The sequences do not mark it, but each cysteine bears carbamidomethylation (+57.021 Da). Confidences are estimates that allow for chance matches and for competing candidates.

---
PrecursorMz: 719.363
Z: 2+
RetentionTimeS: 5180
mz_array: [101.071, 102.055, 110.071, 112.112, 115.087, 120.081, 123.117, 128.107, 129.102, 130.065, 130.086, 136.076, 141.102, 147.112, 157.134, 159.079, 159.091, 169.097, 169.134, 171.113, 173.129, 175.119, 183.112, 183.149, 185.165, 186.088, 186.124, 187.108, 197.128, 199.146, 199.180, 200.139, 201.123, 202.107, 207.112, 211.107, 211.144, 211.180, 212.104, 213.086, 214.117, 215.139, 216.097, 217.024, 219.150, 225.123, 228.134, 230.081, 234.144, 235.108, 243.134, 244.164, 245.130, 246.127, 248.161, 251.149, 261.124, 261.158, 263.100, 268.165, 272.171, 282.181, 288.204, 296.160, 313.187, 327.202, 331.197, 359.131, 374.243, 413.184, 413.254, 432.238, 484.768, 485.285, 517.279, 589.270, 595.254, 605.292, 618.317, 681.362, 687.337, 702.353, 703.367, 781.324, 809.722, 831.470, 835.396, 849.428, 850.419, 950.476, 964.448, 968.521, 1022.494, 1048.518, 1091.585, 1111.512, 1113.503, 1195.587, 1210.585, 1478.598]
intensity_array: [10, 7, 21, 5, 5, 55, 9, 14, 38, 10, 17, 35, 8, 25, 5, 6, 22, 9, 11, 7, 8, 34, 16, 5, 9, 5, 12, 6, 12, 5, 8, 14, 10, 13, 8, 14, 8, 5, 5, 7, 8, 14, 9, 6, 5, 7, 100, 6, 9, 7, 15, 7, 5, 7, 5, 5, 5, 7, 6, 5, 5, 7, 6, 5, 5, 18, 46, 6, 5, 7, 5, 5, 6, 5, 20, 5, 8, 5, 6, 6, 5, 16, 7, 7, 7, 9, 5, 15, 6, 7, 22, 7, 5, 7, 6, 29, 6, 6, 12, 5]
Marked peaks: 147.112 y1; 234.144 y2; 331.197 y3; 517.279 y4; 702.353 y6; 849.428 y7; 964.448 y8; 1111.512 y9; 1210.585 y10; 228.134 b2; 327.202 b3; 129.102 y1-H2O; 130.086 y1-NH3; 313.187 y3-H2O; 211.107 b2-NH3; 200.139 a2; 101.071 Q immonium; 120.081 F immonium; 159.091 W immonium
Leading candidate: INVFDFGQWPSK (prob. 99%)
Mods: none; Molecular formula: C69H96N16O18; Theoretical neutral mass: 1436.7089 Da; Share of listed intensity explained: 43%; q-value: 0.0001; Protein match: NFX1-type zinc finger-containing protein 1 (Znfx1, Q8R151); Residues: 575-586; Measured neutral mass: 1436.711 Da; Residues the ladder does not order: I1-N2, G7-Q8

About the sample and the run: The sample was taken from Mus musculus. Recorded for this sample: strain: C57BL/6; material: jejunum enterocytes. The protein sample was treated with trypsin for digestion. Fragmentation used: HCD.